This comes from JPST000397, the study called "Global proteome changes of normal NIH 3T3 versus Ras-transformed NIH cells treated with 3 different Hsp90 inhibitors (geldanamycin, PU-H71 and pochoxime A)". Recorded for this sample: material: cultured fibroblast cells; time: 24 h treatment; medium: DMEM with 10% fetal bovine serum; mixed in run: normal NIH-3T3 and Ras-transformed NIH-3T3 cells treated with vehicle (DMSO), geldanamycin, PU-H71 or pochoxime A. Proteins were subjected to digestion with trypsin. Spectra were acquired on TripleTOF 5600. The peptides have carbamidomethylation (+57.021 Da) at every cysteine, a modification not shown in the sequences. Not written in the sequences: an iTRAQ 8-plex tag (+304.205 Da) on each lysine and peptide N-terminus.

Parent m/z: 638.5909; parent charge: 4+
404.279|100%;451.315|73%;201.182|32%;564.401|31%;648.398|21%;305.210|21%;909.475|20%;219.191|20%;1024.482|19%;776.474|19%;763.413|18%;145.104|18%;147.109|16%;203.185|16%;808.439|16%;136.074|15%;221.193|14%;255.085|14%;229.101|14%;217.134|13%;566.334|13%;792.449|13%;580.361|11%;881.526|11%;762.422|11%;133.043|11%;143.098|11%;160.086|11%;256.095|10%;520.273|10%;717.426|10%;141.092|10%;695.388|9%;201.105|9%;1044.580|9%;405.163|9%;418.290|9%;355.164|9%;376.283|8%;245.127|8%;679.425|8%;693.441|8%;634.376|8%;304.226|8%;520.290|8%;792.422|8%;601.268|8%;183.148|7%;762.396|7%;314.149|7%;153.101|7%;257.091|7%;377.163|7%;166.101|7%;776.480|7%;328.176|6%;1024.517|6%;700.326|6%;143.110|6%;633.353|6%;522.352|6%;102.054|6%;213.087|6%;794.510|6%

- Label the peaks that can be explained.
  - y1, 451.315
- y2, 564.401
- y3, 693.441
- y5, 881.526
- y6, 1044.580
- b1, 404.279
- b3, 648.398
- y4-18, 776.480
- a1, 376.283
- immonium E, 102.054
- immonium C(cam), 133.043
- immonium Y, 136.074
- whole tag, 305.210

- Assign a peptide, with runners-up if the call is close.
  VPFCPMVGSEVYSTEIK
Reliability: 99%